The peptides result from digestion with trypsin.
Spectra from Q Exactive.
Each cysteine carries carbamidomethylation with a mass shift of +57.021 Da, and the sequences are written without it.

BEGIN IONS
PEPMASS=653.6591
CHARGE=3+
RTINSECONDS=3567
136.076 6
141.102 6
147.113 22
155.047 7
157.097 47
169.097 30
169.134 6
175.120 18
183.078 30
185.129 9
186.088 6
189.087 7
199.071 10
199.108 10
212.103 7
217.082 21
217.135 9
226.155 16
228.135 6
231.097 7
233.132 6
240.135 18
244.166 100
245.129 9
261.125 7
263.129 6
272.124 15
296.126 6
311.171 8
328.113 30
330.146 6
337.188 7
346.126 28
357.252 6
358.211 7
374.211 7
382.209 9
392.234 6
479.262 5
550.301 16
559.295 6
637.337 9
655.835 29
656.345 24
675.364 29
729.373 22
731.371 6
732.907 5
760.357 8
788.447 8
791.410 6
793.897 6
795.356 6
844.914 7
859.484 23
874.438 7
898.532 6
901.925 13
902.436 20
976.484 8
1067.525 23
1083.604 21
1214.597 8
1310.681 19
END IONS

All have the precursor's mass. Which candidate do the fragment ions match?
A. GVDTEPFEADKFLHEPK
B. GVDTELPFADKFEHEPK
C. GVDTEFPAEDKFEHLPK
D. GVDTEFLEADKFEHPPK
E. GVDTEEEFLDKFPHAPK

Candidate C.

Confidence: good, 90%
Annotation:
147.113: y1
157.097: b2
226.155: y2-H2O
244.166: y2
272.124: b3
328.113: internal DTE-H2O
346.126: internal DTE
357.252: y3
655.835: y11++
729.373: y12++
793.897: y13++
898.532: y7
901.925: y15++
1310.681: y11